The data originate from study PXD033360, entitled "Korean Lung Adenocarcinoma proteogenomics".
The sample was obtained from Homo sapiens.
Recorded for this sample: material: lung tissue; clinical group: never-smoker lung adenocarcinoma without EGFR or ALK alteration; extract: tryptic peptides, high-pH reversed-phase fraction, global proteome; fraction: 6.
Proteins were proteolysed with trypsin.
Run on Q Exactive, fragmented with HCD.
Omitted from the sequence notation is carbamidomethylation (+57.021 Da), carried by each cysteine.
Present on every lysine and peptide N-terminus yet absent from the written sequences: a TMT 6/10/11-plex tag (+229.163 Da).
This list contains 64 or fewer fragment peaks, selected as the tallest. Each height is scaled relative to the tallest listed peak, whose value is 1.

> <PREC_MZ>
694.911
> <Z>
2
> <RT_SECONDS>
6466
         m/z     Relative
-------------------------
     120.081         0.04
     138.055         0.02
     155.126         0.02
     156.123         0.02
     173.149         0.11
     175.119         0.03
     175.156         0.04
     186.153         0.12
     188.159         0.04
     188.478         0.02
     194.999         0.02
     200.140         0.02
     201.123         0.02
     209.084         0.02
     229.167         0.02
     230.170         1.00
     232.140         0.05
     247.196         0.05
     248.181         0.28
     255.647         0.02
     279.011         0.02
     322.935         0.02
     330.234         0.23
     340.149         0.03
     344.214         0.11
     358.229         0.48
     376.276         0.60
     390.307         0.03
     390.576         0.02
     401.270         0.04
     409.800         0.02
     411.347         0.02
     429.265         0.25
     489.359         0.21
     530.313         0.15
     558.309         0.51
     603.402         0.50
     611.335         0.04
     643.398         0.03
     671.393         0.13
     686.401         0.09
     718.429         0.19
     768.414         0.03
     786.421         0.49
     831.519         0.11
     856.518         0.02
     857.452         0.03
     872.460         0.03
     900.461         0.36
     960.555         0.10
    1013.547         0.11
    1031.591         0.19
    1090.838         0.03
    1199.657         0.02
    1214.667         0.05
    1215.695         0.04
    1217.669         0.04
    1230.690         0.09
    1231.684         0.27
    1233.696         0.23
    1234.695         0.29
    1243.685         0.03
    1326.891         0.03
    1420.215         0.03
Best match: QAEIDNIK - 99%
Monoisotopic mass: 1387.8077 Da
Backbone bonds with an ion: 7 of 7
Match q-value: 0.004
Protein: Keratin, type II cytoskeletal 7 (KRT7, P08729)
Position in protein: 319-326
Protein's organism: Homo sapiens
Observed mass: 1387.807 Da
What each peak is:
ion	m/z
y(1)	376.276
y(2)	489.359
y(3)	603.402
y(4)	718.429
y(5)	831.519
y(6)	960.555
y(7)	1031.591
b(1)	358.229
b(2)	429.265
b(3)	558.309
b(4)	671.393
b(5)	786.421
b(6)	900.461
b(7)	1013.547
b(5)-H2O	768.414
a(1)	330.234
a(2)	401.270
a(3)	530.313
a(4)	643.398
prec-NH3 2+	686.401
intact tag	230.170